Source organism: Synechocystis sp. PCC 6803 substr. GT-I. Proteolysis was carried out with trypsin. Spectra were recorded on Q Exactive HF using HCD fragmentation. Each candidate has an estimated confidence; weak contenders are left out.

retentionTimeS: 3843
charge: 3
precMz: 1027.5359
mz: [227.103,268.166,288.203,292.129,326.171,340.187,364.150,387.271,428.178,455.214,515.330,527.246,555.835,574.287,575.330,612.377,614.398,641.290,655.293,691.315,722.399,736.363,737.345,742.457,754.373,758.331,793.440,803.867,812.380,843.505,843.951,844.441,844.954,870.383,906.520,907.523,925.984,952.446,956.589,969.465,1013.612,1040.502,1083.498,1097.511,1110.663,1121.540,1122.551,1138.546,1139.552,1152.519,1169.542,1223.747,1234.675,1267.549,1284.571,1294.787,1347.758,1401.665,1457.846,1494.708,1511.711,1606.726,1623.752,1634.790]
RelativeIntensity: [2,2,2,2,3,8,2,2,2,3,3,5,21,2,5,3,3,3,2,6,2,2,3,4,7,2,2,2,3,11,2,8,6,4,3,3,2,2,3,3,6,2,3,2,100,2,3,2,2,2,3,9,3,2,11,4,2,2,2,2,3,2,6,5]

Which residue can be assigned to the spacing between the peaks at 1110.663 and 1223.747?
gap=113.084; residue=leucine or isoleucine (L/I); residue mass=113.084

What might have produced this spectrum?
NSPEVNINTAEDPIEYALPGITQVQVIR (prob. 0.99)

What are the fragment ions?
y2: 288.203
y3: 387.271
y4: 515.330
y5: 614.398
y6: 742.457
y7: 843.505
y8: 956.589
y9: 1013.612
y10: 1110.663
y10^2: 555.835
y11: 1223.747
y11^2: 612.377
y12: 1294.787
y13: 1457.846
b4: 428.178
b5: 527.246
b6: 641.290
b7: 754.373
b9: 969.465
b10: 1040.502
b11: 1169.542
b12: 1284.571
b14: 1494.708
b15: 1623.752
b7-H2O: 736.363
b7-NH3: 737.345
b9-NH3: 952.446
b11-NH3: 1152.519
b12-NH3: 1267.549
b15-NH3: 1606.726
internal PE: 227.103
internal LPG: 268.166
internal PEV: 326.171
internal PIE: 340.187
internal EYA: 364.150
internal EDPI: 455.214
internal PIEYA: 574.287

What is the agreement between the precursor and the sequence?
Error +1.1 ppm vs. calculated m/z 1027.5348.

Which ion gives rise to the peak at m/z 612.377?
At m/z 612.377 the ion is y11^2, which denotes the last 11 residues (LPGITQVQVIR), charge 2+.

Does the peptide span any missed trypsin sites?
Zero.

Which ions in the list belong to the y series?
y2, y3, y4, y5, y6, y7, y8, y9, y10, y11, y12 and y13.